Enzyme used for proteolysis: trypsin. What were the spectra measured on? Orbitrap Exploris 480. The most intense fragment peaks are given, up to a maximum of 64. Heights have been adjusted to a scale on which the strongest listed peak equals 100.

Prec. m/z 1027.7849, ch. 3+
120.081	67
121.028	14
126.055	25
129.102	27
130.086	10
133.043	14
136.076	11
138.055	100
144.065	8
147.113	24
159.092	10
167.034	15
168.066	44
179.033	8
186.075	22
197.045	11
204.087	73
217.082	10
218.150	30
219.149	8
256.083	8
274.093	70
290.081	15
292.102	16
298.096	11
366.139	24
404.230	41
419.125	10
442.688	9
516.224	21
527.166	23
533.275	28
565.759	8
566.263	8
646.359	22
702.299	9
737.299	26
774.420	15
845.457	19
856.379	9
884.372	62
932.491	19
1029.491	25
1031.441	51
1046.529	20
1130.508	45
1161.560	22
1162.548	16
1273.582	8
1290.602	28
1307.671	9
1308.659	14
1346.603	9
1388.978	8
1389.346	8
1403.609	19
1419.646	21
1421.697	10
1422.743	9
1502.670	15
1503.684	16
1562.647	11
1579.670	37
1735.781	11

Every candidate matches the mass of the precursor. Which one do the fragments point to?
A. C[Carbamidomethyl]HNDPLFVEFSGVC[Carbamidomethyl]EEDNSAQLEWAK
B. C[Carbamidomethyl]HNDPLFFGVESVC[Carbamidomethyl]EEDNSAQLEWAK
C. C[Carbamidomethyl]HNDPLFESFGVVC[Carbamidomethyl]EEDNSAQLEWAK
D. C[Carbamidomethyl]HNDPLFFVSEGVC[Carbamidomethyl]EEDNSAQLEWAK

D

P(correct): 99%
Peak identities: 147.11 -> y1; 218.15 -> y2; 404.23 -> y3; 533.28 -> y4; 646.36 -> y5; 774.42 -> y6; 845.46 -> y7; 932.49 -> y8; 1046.53 -> y9; 1161.56 -> y10; 1290.60 -> y11; 1419.65 -> y12; 1579.67 -> y13; 1735.78 -> y15; 298.10 -> b2; 527.17 -> b4; 737.30 -> b6; 884.37 -> b7; 442.69 -> b7++; 1031.44 -> b8; 516.22 -> b8++; 1130.51 -> b9; 565.76 -> b9++; 1346.60 -> b11; 1403.61 -> b12; 702.30 -> b12++; 1502.67 -> b13; 129.10 -> y1-H2O; 130.09 -> y1-NH3; 1029.49 -> y9-NH3; 1273.58 -> y11-NH3; 1562.65 -> y13-NH3; 133.04 -> a1; 856.38 -> a7; 217.08 -> internal SE; 290.08 -> internal C[Carbamidomethyl]E; 419.13 -> internal C[Carbamidomethyl]EE; 120.08 -> imm. F; 159.09 -> imm. W; 566.26 -> b9++ iso1; 1503.68 -> b13 iso1